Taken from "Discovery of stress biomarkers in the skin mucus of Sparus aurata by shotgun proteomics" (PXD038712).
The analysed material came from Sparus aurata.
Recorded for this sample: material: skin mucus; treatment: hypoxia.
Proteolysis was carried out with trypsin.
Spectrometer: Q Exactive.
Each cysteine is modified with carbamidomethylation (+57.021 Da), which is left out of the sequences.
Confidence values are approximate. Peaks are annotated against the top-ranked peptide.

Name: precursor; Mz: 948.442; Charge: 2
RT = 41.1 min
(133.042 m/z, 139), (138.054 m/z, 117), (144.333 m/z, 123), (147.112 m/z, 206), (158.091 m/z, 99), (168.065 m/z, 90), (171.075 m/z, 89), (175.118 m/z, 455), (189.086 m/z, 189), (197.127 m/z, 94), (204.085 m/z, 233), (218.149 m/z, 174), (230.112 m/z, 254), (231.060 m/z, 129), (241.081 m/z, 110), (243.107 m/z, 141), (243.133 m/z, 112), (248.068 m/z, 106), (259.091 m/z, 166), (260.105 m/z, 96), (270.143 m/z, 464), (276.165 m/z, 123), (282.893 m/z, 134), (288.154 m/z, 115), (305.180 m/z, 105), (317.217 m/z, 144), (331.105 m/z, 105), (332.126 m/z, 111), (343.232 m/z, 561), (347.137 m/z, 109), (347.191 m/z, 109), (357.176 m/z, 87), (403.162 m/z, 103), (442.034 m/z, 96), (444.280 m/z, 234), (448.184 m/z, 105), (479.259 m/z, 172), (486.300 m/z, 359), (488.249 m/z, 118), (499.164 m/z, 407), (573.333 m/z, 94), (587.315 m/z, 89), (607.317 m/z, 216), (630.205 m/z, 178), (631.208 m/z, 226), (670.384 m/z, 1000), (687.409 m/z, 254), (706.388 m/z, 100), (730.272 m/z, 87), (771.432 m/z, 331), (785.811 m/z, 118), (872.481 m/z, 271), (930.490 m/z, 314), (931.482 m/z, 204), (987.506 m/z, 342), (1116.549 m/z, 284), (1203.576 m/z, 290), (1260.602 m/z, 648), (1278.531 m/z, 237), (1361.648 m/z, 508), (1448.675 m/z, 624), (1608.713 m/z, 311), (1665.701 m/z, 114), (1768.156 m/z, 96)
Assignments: y1 = 175.12 | y2 = 276.17 | y4 = 486.30 | y5 = 573.33 | y6 = 670.38 | y7 = 771.43 | y8 = 872.48 | y9 = 987.51 | y10 = 1116.55 | y11 = 1203.58 | y12 = 1260.60 | y13 = 1361.65 | y14 = 1448.68 | y15 = 1608.71 | b2 = 189.09 | b3 = 288.15 | b4 = 448.18 | y1-NH3 = 158.09 | b2-H2O = 171.08 | b3-H2O = 270.14 | int. CS = 248.07 | int. VC = 260.11 | int. SVC = 347.14 | immonium C(cam) = 133.04
Best hit: TSVCSTGSEDTTPSPITR
Conf.: good, 90%
Elemental formula: C75H126N22O33S; Monoisotopic mass: 1894.8578 Da; Share of listed intensity explained: 52%; Backbone bonds with an ion: 15 of 17; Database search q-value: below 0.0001; From protein: SAM and SH3 domain containing 3 (SASH3, A0A671W359); Position in protein: 120-137; Species: Sparus aurata